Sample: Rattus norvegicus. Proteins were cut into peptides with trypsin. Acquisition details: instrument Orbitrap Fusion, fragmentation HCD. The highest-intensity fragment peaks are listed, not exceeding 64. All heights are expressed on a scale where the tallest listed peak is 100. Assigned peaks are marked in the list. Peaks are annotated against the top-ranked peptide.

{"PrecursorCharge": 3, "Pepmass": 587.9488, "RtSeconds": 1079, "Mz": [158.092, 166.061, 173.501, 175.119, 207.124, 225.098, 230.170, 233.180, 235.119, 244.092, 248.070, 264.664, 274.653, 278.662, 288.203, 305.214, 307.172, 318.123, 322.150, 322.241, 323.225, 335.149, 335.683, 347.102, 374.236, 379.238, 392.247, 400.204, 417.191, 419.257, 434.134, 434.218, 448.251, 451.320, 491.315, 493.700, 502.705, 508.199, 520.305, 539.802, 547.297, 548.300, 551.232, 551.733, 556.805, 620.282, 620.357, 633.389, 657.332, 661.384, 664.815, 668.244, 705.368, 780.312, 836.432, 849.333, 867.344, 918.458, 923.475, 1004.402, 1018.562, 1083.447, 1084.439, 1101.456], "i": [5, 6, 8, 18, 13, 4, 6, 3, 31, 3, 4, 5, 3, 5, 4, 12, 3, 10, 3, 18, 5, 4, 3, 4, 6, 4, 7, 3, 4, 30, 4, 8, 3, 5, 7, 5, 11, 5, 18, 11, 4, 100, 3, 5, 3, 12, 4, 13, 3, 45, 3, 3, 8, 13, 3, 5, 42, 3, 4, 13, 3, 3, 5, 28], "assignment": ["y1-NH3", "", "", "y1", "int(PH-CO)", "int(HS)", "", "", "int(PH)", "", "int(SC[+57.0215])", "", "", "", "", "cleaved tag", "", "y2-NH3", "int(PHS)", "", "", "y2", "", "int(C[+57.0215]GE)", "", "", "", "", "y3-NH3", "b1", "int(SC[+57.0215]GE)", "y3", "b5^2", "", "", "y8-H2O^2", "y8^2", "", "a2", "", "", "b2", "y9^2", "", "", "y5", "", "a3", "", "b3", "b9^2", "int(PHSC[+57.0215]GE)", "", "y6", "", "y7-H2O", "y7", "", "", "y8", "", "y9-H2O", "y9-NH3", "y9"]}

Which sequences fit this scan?
[+304.2071]-NEIPHSC[+57.0215]GEVC[+57.0215]R 0.99

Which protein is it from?
Nuclear transcription factor, X-box binding 1 (Nfx1, A0ABK0M1C8), residues 428 to 439.

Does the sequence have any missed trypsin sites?
The peptide contains none.

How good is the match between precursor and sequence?
Against the calculated m/z of 587.9492, the error is -0.7 ppm.

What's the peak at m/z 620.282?
The ion observed at m/z 620.282 is y5. It represents the last 5 residues (GEVCR), charge 1+.